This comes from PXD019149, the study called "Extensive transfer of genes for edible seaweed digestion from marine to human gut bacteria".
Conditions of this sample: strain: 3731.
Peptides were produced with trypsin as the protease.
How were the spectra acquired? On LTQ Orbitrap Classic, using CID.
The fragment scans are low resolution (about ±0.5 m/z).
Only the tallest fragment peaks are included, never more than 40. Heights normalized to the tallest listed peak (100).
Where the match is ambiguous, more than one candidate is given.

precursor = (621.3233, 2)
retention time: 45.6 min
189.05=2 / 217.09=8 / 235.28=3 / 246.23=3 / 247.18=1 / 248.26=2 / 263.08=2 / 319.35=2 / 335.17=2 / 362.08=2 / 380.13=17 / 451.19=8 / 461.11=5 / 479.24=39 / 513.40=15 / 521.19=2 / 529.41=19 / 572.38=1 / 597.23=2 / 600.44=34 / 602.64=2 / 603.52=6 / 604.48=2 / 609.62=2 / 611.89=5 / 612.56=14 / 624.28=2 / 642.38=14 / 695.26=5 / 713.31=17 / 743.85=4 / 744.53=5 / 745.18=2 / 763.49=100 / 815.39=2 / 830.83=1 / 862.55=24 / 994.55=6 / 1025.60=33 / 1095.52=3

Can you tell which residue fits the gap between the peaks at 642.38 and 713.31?
The distance between the peaks is 70.93, which fits the residue mass of alanine (A), 71.04.

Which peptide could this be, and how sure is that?
SEYVYAPLATK
Match probability: 99%
Other contenders: -

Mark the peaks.
y7 at 763.49 | b4 at 479.24 | y6 at 600.44 | y9 at 1025.60 | y8 at 862.55 | y5 at 529.41 | b3 at 380.13 | b6 at 713.31 | y9^2 at 513.40 | parent-H2O^2 at 612.56 | b5 at 642.38 | a4 at 451.19 | b2 at 217.09 | b9 at 994.55 | b4-H2O at 461.11 | b6-H2O at 695.26 | b10 at 1095.52 | y2 at 248.26 | b5-H2O at 624.28

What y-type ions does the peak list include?
y2, y5, y6, y7, y8 and y9.

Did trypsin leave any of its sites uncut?
No missed sites.